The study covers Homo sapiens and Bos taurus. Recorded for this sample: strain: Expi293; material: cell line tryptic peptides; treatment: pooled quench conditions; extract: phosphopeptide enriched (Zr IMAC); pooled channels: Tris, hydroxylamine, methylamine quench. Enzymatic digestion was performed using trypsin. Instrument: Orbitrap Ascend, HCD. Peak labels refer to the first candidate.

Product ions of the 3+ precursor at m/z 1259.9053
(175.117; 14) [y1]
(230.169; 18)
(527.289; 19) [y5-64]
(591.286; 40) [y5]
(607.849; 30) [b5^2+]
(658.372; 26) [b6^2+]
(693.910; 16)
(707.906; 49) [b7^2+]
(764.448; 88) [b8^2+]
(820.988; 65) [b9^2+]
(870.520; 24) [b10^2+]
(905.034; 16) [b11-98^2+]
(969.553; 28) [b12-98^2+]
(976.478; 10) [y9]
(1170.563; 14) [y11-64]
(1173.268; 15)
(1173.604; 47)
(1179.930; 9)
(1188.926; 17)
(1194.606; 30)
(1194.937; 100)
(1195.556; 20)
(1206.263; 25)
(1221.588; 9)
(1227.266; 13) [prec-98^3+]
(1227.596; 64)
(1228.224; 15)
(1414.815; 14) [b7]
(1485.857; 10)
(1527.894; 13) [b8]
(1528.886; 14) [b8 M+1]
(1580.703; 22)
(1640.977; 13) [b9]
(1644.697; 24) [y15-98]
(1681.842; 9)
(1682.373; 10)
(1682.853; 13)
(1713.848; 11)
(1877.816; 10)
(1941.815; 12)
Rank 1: [TMTpro]-TFNK[TMTpro]DTVIIVS[Phospho]EPS[Phospho]EDEESQGLPTM[Oxidation]AR
Chance of being right: 75%
Close rivals: [TMTpro]-TFNK[TMTpro]DTVIIVS[Phospho]EPSEDEES[Phospho]QGLPTM[Oxidation]AR, probability 15%
Too few site-determining ions to place the modification firmly.